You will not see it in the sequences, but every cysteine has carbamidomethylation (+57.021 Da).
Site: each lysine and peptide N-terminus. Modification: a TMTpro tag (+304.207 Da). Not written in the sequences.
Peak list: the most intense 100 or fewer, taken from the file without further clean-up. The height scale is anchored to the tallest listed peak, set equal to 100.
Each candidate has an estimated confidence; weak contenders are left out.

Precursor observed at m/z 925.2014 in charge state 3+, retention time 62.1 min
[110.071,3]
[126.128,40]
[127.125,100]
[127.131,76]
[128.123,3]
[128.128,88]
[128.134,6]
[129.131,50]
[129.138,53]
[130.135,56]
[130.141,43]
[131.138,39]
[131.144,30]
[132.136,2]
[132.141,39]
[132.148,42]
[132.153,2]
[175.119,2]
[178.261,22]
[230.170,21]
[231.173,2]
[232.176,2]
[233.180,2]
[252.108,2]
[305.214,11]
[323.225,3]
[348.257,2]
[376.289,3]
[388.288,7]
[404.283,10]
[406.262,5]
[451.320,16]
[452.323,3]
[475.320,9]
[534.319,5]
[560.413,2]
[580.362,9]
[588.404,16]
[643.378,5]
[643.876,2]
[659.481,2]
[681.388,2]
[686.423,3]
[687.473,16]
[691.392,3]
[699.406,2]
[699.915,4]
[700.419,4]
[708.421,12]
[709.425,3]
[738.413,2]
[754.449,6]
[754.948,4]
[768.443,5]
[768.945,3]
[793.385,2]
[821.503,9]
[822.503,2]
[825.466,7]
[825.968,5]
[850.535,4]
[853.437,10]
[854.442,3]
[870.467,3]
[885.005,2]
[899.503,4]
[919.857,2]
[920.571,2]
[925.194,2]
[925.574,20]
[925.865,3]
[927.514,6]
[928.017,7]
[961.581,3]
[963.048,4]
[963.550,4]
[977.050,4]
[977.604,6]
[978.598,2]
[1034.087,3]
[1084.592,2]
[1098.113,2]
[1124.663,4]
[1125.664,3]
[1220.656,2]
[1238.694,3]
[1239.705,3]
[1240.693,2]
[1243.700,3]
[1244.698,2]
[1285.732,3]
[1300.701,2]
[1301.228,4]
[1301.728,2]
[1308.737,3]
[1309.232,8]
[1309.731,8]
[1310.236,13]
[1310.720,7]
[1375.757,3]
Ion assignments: 451.320 y1, 580.362 y2, 708.421 y3, 821.503 y4, 920.571 y5, 977.604 y6, 1124.663 y7, 1238.694 y8, 1375.757 y9, 406.262 b1, 534.319 b2, 681.388 b3, 738.413 b4, 853.437 b5, 1285.732 b6, 643.378 b6^2, 699.915 b7^2, 768.443 b8^2, 825.466 b9^2, 927.514 b11^2, 977.050 b12^2, 691.392 y3-NH3, 925.194 precursor^3, 110.071 Imm-H, 305.214 tag ion, 126.128 reporter, 127.125 reporter, 127.131 reporter, 128.123 reporter, 128.128 reporter, 128.134 reporter, 129.131 reporter, 129.138 reporter, 130.135 reporter, 130.141 reporter, 131.138 reporter, 131.144 reporter, 132.136 reporter, 132.141 reporter, 132.148 reporter, 132.153 reporter, 452.323 y1 13C, 643.876 b6^2 13C, 700.419 b7^2 13C, 709.425 y3 13C, 768.945 b8^2 13C, 822.503 y4 13C, 825.968 b9^2 13C, 854.442 b5 13C, 928.017 b11^2 13C, 1125.664 y7 13C, 1239.705 y8 13C
Suggested sequence: TQFGDKIHNFGVIQEK
Probability: 0.99
Explained intensity: 77%; Bond coverage: 15 of 15; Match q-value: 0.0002; Taxon: Mus musculus

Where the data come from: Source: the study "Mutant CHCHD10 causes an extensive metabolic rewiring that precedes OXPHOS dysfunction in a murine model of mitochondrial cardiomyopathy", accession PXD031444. The sample under study is from Mus musculus. Experimental condition: material: heart. Digestion enzyme: trypsin. Instrument = Orbitrap Fusion Lumos; fragmentation = HCD.